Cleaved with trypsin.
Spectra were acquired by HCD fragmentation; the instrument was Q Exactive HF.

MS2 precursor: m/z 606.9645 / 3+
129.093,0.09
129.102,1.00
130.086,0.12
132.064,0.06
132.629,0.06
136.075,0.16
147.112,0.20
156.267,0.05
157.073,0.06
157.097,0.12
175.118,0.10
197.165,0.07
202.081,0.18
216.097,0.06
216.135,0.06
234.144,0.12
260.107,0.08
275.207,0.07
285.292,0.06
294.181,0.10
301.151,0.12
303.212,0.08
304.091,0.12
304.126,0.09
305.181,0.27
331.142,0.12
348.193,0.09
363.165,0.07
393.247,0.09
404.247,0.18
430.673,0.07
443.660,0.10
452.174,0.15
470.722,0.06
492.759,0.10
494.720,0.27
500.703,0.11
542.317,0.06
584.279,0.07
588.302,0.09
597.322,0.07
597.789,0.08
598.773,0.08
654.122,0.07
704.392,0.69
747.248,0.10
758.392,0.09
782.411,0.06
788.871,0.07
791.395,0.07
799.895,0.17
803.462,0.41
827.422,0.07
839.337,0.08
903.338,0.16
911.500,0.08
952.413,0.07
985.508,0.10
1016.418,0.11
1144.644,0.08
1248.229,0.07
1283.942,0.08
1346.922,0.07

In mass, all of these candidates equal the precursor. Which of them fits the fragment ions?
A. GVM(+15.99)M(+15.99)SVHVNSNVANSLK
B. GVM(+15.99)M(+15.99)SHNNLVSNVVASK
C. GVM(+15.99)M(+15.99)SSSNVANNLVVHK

Chosen: B (GVM(+15.99)M(+15.99)SHNNLVSNVVASK). b and y ions matched to peaks: 3 for A, 12 for B and 3 for C.

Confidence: high
Peak identities:
mz,ion
129.102,a(2)
130.086,y(1)-NH3
147.112,y(1)
157.097,b(2)
202.081,SN internal
216.135,y(2)-H2O
234.144,y(2)
301.151,VSN internal
305.181,y(3)
404.247,y(4)
443.660,b(8)-NH3²⁺
452.174,b(8)²⁺
704.392,y(7)
758.392,y(14)²⁺
803.462,y(8)
839.337,b(8)-CH4SO
903.338,b(8)
1016.418,b(9)
1144.644,y(11)